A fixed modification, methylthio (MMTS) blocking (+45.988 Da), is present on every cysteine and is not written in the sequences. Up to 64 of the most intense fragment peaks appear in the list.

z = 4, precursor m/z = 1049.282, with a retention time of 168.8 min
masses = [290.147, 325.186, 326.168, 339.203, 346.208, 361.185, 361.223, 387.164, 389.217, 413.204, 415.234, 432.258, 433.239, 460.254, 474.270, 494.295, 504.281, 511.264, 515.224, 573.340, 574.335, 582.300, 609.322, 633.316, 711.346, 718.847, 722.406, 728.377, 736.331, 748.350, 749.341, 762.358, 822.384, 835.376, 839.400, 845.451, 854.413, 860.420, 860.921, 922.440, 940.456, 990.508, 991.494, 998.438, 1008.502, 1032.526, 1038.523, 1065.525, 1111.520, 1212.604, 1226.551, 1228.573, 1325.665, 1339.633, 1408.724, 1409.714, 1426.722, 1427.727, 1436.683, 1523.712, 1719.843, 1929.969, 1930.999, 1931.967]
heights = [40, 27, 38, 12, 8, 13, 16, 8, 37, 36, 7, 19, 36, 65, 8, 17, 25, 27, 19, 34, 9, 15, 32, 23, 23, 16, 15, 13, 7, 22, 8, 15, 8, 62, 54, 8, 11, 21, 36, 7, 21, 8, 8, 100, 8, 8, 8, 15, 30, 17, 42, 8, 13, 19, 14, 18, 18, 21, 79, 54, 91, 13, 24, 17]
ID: AAFVAIGNTYGFLTPNLWAEQPLPVSPLDIYSDEASAQK (very strong)
Mods: none | Theoretical neutral mass: 4193.0997 Da | Explained intensity: 85% | Neutral mass: 4193.099 Da
What each peak is: 290.147 -> b3; 325.186 -> PNL internal; 326.168 -> PLD internal; 339.203 -> QPL internal; 346.208 -> y3; 361.223 -> a4; 387.164 -> WAE internal; 389.217 -> b4; 413.204 -> SPLD internal; 415.234 -> y4-H2O; 432.258 -> a5; 433.239 -> y4; 460.254 -> b5; 494.295 -> PLPVS internal; 504.281 -> y5; 511.264 -> PNLW internal; 515.224 -> WAEQ internal; 573.340 -> b6; 582.300 -> PNLWA internal; 609.322 -> PVSPLD internal; 633.316 -> y6; 711.346 -> PNLWAE internal; 718.847 -> y13++; 748.350 -> y7; 762.358 -> y14++; 835.376 -> y8; 845.451 -> b9; 860.420 -> y16++; 860.921 -> y16++ 13C; 990.508 -> b10-H2O; 991.494 -> b10-NH3; 998.438 -> y9; 1008.502 -> b10; 1065.525 -> b11; 1111.520 -> y10; 1212.604 -> b12; 1226.551 -> y11; 1325.665 -> b13; 1339.633 -> y12; 1408.724 -> b14-H2O; 1409.714 -> b14-NH3; 1426.722 -> b14; 1427.727 -> b14 13C; 1436.683 -> y13; 1523.712 -> y14; 1719.843 -> y16; 1929.969 -> y18

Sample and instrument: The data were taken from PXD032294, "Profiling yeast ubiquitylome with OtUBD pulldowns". This sample is of Saccharomyces cerevisiae origin. The sample: material: whole cell lysate, affinity pulldown eluate; medium: YPD; time: mid-exponential phase. Proteins were cut into peptides with trypsin. Instrument = Q Exactive.